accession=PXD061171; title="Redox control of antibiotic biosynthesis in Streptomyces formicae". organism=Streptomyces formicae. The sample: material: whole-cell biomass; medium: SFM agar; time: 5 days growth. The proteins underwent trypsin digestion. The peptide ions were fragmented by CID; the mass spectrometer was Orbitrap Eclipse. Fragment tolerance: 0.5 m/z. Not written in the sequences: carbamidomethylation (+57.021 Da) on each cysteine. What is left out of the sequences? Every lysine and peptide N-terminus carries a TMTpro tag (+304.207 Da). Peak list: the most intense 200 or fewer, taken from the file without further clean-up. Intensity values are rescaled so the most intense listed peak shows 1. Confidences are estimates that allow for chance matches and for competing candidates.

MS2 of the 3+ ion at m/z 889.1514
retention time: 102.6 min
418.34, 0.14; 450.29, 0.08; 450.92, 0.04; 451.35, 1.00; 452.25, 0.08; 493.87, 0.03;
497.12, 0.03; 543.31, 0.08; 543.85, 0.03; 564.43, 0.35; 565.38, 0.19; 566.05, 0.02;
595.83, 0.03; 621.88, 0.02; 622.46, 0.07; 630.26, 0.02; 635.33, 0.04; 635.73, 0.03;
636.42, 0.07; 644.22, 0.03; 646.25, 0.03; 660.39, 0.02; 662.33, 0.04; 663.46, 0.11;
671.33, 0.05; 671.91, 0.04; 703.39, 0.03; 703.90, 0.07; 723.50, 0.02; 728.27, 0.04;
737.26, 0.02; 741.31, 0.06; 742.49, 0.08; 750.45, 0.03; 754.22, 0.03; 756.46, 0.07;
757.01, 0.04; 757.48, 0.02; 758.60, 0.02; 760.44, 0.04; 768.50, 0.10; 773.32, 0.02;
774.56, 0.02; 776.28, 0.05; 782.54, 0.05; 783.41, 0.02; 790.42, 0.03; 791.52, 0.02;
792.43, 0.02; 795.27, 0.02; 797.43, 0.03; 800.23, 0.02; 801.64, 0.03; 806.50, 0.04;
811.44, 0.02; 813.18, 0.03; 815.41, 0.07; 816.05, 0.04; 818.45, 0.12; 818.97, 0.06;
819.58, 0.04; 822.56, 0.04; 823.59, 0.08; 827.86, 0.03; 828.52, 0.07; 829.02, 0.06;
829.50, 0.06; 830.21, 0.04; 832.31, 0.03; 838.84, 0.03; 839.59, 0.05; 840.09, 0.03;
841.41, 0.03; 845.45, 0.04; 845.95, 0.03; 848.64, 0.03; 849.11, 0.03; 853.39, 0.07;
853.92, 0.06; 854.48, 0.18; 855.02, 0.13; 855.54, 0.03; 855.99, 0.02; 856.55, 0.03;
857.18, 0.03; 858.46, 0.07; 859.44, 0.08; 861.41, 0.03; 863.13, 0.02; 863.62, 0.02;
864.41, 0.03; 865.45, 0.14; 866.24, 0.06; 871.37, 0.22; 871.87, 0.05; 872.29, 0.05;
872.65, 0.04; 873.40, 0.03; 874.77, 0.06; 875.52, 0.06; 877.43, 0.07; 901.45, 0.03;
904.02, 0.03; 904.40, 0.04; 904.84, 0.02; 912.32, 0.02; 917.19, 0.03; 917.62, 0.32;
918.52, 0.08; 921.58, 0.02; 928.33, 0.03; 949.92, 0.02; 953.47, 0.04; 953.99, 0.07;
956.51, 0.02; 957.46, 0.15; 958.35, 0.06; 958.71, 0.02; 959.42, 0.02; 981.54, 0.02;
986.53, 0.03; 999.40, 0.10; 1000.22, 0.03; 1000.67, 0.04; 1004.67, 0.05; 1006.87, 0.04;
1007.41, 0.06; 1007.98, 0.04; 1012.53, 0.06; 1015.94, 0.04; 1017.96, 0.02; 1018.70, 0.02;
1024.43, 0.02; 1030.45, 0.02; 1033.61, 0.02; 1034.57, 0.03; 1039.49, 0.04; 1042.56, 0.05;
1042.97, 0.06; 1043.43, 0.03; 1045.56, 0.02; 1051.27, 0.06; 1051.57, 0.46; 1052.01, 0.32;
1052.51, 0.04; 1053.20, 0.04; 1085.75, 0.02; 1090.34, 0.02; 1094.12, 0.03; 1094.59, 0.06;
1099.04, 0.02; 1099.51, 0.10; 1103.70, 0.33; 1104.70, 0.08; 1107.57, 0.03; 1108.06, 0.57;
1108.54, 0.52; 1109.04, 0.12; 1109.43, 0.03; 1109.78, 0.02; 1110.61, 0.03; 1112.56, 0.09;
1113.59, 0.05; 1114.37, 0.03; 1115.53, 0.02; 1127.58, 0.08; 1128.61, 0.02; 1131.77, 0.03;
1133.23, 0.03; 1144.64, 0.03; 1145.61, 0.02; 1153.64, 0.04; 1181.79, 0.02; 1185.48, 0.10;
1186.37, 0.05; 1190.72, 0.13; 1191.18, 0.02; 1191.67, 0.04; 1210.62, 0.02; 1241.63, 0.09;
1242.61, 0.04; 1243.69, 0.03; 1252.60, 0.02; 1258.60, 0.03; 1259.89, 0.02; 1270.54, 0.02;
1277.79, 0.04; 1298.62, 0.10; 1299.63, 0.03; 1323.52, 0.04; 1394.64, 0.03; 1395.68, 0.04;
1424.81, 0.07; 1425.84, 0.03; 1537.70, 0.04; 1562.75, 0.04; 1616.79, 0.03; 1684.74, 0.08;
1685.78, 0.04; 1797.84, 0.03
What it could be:
1) IFGPVVSVSSFNDFDDAIK (0.99)
Mass error: +1.0 ppm | Share of listed intensity explained: 34% | From protein: Aldehyde dehydrogenase (KY5_0560, A0A291Q245) | Residues: 404-422 | Order not shown by the fragments: F2-G3, P4-V6, D16-A17
Fragment assignments:
418.34	b1
451.35	y1
452.25	y1 13C
564.43	y2
622.46	b3
750.45	y4
818.45	b5 or b13-H2O++
865.45	y5
917.62	b6
918.52	b6 13C
1004.67	b7
1012.53	y6
1052.01	b17++
1099.51	b18-H2O++ or b18-NH3++
1103.70	b8
1104.70	b8 13C
1108.06	b18++
1127.58	y7
1128.61	y7 13C
1190.72	b9
1241.63	y8
1242.61	y8 13C
1277.79	b10
1424.81	b11
1425.84	b11 13C
1562.75	y11